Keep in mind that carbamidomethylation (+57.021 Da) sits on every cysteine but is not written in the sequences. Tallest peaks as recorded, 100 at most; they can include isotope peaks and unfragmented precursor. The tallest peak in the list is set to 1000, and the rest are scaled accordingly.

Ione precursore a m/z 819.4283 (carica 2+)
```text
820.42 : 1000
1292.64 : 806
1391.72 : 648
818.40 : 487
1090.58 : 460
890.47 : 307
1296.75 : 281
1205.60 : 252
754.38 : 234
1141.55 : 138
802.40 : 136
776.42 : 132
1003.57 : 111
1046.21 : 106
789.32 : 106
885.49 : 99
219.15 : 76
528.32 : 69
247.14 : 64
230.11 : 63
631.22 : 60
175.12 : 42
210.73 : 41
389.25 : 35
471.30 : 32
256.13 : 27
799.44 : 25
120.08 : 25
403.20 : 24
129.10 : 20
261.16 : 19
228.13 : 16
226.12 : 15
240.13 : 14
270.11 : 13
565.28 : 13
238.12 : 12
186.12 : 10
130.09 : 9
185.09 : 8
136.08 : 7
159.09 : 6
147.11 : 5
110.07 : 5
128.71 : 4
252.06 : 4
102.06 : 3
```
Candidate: FVVSDSLNSNSVTLR [confident, 99%]
Mods: none; Elemental formula: C70H116N20O25; Theoretical neutral mass: 1636.8420 Da; Intensity explained: 48%; Bond coverage: 8 of 14; Protein's organism: Chlamydomonas reinhardtii
Peak identities:
mz,ion
120.08,imm F
175.12,y1
219.15,a2
228.13,internal LN
247.14,b2
389.25,y3
471.30,y4-NH3
776.42,y7
890.47,y8
1090.58,y10
1205.60,y11
1292.64,y12
1391.72,y13

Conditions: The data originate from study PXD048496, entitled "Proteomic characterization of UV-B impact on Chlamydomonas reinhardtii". Taxon: Chlamydomonas reinhardtii. The digestion used trypsin. Measurements were performed with Q Exactive HF as the instrument.